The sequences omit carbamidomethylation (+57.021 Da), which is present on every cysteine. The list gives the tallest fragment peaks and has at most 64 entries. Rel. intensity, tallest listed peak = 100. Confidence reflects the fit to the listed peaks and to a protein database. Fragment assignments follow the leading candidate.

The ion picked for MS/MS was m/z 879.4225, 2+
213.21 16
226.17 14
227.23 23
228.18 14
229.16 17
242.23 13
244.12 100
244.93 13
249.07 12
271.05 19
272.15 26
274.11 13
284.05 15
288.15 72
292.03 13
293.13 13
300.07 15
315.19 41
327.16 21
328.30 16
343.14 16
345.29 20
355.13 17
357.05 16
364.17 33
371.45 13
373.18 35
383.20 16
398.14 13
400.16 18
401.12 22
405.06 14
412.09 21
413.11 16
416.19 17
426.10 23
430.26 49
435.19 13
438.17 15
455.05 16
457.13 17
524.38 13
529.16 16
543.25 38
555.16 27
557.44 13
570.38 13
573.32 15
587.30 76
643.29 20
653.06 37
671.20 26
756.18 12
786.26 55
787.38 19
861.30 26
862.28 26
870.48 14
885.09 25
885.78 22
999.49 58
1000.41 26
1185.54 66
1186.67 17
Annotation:
244.12 y2 +PK
315.19 y3 +A
430.26 y4 +D
543.25 y5 +I
671.20 y6 +Q
786.26 y7 +D
999.49 y9 +NV
1185.54 y10 +W
288.15 b3 +ATD
345.29 b4 +G
573.32 b6 +VE
226.17 y2-H2O
412.09 y4-H2O
327.16 b4-H2O
426.10 b5-H2O
555.16 b6-H2O
416.19 a5
870.48 prec-H2O^2
787.38 y7 isotope
1000.41 y9 isotope
1186.67 y10 isotope
Call: ATDGVEWNVDQIDAPK 99%
Modifications: none | Molecular formula: C76H116N20O28 | Share of listed intensity explained: 47% | Backbone bonds with an ion: 10 of 15 | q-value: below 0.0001 | Measured neutral mass: 1756.830 Da

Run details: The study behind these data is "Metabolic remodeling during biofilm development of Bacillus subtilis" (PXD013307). The sample was obtained from Bacillus subtilis subsp. subtilis NCIB 3610 = ATCC 6051 = DSM 10. The sample: strain: NCIB 3610; material: pellicle biofilm cells; time: 28 h. Protein cleavage by trypsin. MS2 fragmentation method: HCD. The fragment scans are low resolution (about ±0.5 m/z).